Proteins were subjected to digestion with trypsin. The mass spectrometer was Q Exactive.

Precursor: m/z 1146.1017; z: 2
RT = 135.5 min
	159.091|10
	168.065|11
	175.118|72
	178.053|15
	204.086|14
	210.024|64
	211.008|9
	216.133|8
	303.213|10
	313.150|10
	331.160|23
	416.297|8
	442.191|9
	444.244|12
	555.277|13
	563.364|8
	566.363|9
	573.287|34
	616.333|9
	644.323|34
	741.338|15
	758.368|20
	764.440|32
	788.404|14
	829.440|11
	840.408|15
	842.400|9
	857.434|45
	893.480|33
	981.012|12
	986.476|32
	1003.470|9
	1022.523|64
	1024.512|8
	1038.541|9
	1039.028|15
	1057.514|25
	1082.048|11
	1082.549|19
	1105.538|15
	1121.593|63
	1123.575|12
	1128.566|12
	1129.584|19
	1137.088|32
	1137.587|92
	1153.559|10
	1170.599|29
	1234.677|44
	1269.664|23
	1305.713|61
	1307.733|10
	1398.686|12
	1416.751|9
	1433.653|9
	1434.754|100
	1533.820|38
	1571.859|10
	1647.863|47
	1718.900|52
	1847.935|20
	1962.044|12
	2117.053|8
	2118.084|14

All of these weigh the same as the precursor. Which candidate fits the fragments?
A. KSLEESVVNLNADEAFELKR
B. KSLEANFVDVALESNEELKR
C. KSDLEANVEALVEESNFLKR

Answer: C, KSDLEANVEALVEESNFLKR. The matched b and y ions number 7 for A, 8 for B and 30 for C.

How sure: confident
What each peak is: 175.12 (y1); 303.21 (y2); 416.30 (y3); 563.36 (y4); 764.44 (y6); 893.48 (y7); 1022.52 (y8); 1121.59 (y9); 1234.68 (y10); 1305.71 (y11); 1434.75 (y12); 1533.82 (y13); 1647.86 (y14); 1718.90 (y15); 1847.94 (y16); 981.01 (y17 2+); 1038.54 (y18 2+); 1082.05 (y19 2+); 216.13 (b2); 331.16 (b3); 444.24 (b4); 573.29 (b5); 644.32 (b6); 758.37 (b7); 857.43 (b8); 986.48 (b9); 1057.51 (b10); 1170.60 (b11); 1269.66 (b12); 2117.05 (b19); 1416.75 (y12-H2O); 313.15 (b3-H2O); 555.28 (b5-H2O); 741.34 (b7-NH3); 840.41 (b8-NH3); 616.33 (a6); 829.44 (a8); 1137.09 (prec-H2O 2+); 1137.59 (prec-NH3 2+); 1082.55 (y19 2+ isotope)